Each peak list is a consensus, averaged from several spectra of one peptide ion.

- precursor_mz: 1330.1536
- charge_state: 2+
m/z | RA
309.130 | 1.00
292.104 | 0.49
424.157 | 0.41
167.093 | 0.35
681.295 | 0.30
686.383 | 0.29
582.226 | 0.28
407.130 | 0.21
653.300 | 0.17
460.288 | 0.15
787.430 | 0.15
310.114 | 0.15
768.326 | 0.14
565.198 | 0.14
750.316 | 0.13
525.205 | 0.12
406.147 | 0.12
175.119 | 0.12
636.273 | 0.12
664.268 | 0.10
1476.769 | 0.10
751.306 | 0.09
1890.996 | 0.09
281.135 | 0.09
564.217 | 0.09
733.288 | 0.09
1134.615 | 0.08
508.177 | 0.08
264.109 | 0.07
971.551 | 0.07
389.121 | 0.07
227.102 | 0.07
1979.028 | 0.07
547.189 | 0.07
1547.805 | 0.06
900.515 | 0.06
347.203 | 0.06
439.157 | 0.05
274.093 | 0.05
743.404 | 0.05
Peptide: DH(+57.02)DTGVSPVFAGGVEYAITPEIATR
Assignment confidence: 0.75
Alternative assignments: D(+57.02)HDTGVSPVFAGGVEYAITPEIATR 0.15; (+57.02)-DHDTGVSPVFAGGVEYAITPEIATR 0.05
The site of the modification is ambiguous.
Matched peaks, assuming the first: 175.12: y_1; 347.20: y_3; 460.29: y_4; 686.38: y_6; 787.43: y_7; 900.52: y_8; 971.55: y_9; 1134.62: y_10; 1476.77: y_14; 1547.81: y_15; 1891.00: y_18; 310.11: b_2; 292.10: b_2-H2O; 407.13: b_3-H2O; 508.18: b_4-H2O; 565.20: b_5-H2O; 664.27: b_6-H2O; 751.31: b_7-H2O

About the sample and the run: The sample was prepared from Escherichia coli. Fragmentation by HCD.